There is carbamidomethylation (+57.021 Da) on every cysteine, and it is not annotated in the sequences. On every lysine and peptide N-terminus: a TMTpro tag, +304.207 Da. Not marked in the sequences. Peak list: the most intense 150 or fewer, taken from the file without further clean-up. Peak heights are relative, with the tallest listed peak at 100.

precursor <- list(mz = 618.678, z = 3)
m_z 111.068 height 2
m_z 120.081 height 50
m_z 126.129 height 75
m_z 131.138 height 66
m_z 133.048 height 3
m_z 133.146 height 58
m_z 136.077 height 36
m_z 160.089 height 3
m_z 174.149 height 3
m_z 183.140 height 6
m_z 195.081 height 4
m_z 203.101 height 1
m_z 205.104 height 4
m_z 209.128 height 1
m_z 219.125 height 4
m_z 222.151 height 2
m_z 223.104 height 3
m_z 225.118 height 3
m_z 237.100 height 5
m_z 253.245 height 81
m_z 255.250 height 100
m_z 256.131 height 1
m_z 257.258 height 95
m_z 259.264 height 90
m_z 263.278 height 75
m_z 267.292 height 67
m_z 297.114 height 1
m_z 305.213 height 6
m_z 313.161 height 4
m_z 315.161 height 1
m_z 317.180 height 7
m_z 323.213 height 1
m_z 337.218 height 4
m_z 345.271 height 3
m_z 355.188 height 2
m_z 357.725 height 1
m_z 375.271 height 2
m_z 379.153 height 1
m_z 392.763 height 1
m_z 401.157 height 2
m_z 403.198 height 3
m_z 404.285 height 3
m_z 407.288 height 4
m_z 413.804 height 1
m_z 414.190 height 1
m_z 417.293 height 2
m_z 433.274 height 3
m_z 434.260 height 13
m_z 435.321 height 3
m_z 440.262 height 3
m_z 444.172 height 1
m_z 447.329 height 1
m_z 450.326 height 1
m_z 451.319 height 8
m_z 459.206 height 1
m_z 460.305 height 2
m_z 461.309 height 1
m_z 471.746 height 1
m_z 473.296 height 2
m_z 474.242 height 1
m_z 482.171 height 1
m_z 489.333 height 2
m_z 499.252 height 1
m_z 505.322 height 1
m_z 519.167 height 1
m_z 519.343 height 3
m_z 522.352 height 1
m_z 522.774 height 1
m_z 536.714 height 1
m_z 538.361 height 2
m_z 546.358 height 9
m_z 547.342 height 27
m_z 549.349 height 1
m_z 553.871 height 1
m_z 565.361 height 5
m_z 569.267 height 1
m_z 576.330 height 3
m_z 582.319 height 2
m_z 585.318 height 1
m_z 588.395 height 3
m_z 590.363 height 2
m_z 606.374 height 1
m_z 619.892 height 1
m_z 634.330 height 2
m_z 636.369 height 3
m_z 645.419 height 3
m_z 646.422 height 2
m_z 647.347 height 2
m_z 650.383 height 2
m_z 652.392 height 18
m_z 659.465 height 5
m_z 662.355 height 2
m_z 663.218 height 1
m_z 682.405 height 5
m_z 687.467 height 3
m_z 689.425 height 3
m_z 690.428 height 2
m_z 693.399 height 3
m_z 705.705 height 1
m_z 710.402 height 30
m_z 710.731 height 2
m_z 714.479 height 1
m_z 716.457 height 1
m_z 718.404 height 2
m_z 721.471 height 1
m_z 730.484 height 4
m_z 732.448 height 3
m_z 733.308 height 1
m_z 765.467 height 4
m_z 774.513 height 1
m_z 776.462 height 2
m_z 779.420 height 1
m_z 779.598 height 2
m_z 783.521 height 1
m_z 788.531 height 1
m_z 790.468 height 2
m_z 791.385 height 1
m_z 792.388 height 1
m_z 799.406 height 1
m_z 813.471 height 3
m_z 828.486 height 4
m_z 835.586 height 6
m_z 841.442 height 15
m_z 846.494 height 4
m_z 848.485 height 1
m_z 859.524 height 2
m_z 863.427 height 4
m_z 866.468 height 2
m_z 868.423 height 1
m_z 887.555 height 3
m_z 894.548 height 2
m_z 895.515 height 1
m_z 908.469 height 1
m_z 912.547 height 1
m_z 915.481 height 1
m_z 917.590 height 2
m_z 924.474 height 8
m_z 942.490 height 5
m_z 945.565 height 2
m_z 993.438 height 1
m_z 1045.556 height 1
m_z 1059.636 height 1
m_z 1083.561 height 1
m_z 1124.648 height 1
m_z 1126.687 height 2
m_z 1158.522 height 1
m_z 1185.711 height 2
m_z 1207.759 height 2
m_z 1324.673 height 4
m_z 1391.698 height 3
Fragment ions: 451.319 -> y1; 565.361 -> y2; 652.392 -> y3; 912.547 -> y5; 434.260 -> b1; 547.342 -> b2; 710.402 -> b3; 841.442 -> b4; 942.490 -> b5; 895.515 -> y5-NH3; 924.474 -> b5-H2O; 519.343 -> a2; 682.405 -> a3; 120.081 -> immonium F; 136.077 -> immonium Y; 305.213 -> whole tag; 126.129 -> reporter ion; 131.138 -> reporter ion; 133.146 -> reporter ion
Call: EIYMTFLSNK
Reliability: 0.99
Elemental formula: C73[13C]14H138N14[15N]4O23S
Explained intensity: 36%
Bond coverage: 8 of 9
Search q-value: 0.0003

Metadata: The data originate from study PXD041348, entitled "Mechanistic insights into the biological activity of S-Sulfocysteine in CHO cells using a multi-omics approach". Species: Cricetulus griseus. Recorded for this sample: run type: fraction series; strain: CHO-K1 GS; material: cells; extract: tryptic peptides, high pH reversed-phase fraction; fraction: fraction 4. Digest: trypsin. Which instrument? timsTOF Pro.